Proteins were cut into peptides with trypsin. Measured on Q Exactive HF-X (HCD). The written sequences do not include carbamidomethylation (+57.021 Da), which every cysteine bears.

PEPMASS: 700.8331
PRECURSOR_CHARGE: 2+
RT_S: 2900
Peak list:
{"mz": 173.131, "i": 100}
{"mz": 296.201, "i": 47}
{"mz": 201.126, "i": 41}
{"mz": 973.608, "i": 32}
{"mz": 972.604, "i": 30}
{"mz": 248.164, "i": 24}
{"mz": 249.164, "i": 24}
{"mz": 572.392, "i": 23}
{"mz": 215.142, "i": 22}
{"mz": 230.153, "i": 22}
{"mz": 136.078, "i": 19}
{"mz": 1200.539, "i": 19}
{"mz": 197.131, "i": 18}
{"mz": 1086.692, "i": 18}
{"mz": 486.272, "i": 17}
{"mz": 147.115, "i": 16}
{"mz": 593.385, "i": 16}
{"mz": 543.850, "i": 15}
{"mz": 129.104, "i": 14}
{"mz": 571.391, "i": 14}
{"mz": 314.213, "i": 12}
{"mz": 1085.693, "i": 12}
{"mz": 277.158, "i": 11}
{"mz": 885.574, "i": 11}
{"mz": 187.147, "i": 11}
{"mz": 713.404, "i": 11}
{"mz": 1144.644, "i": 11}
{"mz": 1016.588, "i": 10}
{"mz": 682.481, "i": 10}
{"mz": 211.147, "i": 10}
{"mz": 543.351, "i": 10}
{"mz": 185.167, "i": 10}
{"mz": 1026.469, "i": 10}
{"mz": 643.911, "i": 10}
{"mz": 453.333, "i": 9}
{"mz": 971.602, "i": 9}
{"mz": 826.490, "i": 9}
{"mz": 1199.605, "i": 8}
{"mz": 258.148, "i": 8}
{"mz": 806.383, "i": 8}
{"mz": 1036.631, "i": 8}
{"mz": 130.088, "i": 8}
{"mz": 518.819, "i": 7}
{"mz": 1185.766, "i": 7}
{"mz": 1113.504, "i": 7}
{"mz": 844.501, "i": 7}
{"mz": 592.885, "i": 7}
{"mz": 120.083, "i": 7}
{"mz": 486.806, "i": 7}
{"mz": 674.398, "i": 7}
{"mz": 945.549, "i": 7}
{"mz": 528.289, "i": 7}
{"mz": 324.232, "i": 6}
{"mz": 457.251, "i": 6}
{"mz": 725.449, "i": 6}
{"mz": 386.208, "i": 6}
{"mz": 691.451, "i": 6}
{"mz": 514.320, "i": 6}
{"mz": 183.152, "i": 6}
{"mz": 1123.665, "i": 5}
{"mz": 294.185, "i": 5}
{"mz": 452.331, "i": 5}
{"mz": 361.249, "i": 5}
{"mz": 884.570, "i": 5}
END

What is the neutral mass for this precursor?
The calculation (m/z − 1.00728) × 2 returns 1399.652 Da.

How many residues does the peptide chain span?
12 residues long.

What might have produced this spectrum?
SLSSGYYDAYFK [firm]

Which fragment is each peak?
imm F (120.083); y1-H2O (129.104); y1-NH3 (130.088); imm Y (136.078); y1 (147.115); a2 (173.131); b2 (201.126); y2-NH3 (277.158); y2 (294.185); y3 (457.251); y4 (528.289); y6 (806.383); y8 (1026.469); y9 (1113.504); y10 (1200.539)

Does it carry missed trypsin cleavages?
No missed sites.

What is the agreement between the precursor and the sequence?
The error is +15.7 ppm relative to the theoretical m/z of 700.8221.